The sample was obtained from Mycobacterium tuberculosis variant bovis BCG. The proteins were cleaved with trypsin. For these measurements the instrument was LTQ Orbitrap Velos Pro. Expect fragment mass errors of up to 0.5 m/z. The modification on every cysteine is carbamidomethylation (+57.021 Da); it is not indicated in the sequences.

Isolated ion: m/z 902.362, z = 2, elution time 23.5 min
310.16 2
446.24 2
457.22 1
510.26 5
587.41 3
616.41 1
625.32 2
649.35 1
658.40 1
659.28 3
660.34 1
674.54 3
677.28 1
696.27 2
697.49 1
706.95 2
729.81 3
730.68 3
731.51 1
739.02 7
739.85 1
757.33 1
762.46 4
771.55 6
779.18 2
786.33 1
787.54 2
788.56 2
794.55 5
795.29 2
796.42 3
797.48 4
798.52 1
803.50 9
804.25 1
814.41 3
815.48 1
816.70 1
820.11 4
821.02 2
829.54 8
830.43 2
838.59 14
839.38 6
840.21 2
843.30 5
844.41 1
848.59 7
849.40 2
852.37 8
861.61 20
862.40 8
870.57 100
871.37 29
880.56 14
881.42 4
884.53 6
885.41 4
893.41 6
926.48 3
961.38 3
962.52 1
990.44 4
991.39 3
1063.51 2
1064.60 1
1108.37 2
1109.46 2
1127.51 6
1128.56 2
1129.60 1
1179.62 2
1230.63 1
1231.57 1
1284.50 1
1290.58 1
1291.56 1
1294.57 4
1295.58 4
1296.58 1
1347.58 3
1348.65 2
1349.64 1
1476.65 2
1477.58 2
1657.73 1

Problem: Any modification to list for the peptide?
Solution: Yes, list oxidation on M9 and oxidation on M12.

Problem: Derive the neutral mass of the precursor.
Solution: Taking the proton mass 1.00728 off the m/z and then multiplying by 2 gives 1802.709 Da.

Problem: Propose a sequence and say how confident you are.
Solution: TPEEGYHFM[+15.9949]ADM[+15.9949]TDK (confident)

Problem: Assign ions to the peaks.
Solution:
mz,ion
803.50,y(13)++
739.02,y(12)++
893.41,precursor-H2O++
1127.51,y(9)
510.26,y(4)
843.30,y(7)
1294.57,b(11)
990.44,y(8)
1295.58,b(11) isotope
814.41,b(7)
1347.58,y(11)
961.38,b(8)
991.39,y(8) isotope
796.42,b(7)-H2O
659.28,b(6)-H2O
674.54,y(11)++
1128.56,y(9) isotope
1108.37,b(9)
1348.65,y(11) isotope
625.32,y(5)
696.27,y(6)
962.52,b(8) isotope
815.48,b(7) isotope
844.41,y(7) isotope
660.34,b(6)-H2O isotope